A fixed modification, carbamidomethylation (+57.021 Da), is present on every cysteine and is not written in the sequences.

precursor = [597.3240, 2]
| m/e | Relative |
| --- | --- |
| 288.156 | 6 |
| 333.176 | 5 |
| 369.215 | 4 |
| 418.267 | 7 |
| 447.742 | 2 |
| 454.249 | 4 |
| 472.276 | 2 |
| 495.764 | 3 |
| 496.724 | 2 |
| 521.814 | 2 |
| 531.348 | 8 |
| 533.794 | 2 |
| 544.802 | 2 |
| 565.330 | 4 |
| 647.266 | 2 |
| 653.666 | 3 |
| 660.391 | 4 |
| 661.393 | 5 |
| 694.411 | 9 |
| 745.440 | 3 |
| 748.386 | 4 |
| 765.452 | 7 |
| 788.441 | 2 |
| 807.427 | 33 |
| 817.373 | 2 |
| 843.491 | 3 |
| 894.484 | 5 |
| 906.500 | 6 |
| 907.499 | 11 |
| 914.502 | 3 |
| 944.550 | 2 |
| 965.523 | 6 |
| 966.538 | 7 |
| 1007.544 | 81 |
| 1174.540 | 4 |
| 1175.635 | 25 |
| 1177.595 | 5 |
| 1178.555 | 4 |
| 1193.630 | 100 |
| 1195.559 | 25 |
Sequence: SVTVM(+15.99)K(+86.04)LADK
Confidence: 90%
Other possibilities: none
Chemical formula: C51H92N12O18S
Calculated mass: 1192.6373 Da
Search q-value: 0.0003
From protein: Low-density lipoprotein receptor-related protein 2 (Lrp2, A2ARV4)
Protein positions: 806-815
Residues the ladder does not order: S1-V2, A8-K10
Annotation:
- 288.156: b3
- 333.176: y3
- 369.215: b4-H2O
- 495.764: y8-NH3^2+
- 544.802: y9-H2O^2+
- 565.330: parent-CH4SO^2+
- 660.391: y5
- 748.386: b6
- 807.427: y6
- 906.500: y7
- 914.502: b8-H2O
- 1007.544: y8

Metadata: In terms of species, the sample is from Mus musculus. Conditions of this sample: material: kidney. The proteins had been digested by trypsin. The peptides were measured on timsTOF Pro. Fragment m/z values are singly charged equivalents where a charge could be assigned, and as recorded otherwise.